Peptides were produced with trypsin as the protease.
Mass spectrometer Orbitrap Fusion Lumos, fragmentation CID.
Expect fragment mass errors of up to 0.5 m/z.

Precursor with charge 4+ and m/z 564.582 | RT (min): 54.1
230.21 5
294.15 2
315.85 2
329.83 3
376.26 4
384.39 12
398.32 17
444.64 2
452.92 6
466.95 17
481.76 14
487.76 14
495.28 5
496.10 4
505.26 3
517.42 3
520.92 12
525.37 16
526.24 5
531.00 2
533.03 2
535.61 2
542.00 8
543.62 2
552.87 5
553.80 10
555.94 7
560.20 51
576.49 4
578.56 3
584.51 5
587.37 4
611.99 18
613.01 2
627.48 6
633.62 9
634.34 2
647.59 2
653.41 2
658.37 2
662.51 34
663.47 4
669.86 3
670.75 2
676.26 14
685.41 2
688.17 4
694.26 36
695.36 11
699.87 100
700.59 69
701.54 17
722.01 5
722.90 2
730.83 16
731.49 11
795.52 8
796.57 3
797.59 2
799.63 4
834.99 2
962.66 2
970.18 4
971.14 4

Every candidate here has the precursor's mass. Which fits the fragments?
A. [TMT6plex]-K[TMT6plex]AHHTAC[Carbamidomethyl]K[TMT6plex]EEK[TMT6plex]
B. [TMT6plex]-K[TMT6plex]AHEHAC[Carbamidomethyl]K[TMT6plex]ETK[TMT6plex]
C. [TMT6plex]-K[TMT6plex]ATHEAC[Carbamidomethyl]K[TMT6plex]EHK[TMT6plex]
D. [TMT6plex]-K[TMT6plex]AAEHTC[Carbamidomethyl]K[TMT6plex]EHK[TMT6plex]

The answer is A. Matches (b and y ions) = 24 for A, 15 for B, 9 for C and 11 for D.

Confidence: 99%
Fragment matches: y1 (376.26), b3++ (398.32), b4++ (466.95), y8-H2O+++ (481.76), y8+++ (487.76), y2 (505.26), b5++ (517.42), b6++ (552.87), precursor-H2O++++ (560.20), y5++ (576.49), b1 (587.37), y6++ (611.99), y3 (634.34), b2 (658.37), y7++ (662.51), y8++ (730.83), b3 (795.52), b3 M+1 (796.57), y9++ (799.63), y10++ (834.99)